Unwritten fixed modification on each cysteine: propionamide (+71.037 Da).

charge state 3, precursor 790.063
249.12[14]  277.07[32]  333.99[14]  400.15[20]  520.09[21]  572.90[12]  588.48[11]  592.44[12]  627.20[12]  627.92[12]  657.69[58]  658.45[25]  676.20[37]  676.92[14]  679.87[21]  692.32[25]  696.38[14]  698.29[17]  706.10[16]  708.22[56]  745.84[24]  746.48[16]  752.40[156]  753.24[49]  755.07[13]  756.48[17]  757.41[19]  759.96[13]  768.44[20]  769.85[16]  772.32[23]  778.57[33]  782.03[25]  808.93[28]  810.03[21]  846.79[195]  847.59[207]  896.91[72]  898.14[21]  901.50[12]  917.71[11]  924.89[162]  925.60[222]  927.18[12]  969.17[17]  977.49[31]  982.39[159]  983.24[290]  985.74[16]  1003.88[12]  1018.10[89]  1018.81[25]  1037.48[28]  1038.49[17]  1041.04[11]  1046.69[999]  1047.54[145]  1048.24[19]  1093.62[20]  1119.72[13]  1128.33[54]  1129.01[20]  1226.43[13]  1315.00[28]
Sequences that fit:
1) IYGADGVDYTPEADAEIARLTK [0.99]
Modified residues: none; Chemical formula: C104H162N26O37; Calculated mass: 2367.1594 Da; Backbone bonds with an ion: 8 of 21; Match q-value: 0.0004; From protein: Formate--tetrahydrofolate ligase (fhs, A0A4P9C900); Taxon: Eubacterium maltosivorans; Precursor neutral mass: 2367.167 Da; Order not fixed by the main ion series: G6-V7, D8-Y9, P11-K22
Fragment annotation: 657.69 -> y12²⁺ | 708.22 -> y13²⁺ | 846.79 -> y15²⁺ | 924.89 -> y17²⁺ | 982.39 -> y18²⁺ | 1018.10 -> y19²⁺ | 1046.69 -> y20²⁺ | 1128.33 -> y21²⁺ | 752.40 -> y21³⁺ | 277.07 -> b2 | 520.09 -> b5 | 676.20 -> b7

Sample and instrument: Origin (species): Eubacterium maltosivorans. Sample details: material: cells; time: late exponential phase. The sample was digested using trypsin. Fragmentation: CID; instrument: LTQ Orbitrap. MS2 resolution: low (0.5 m/z tolerance).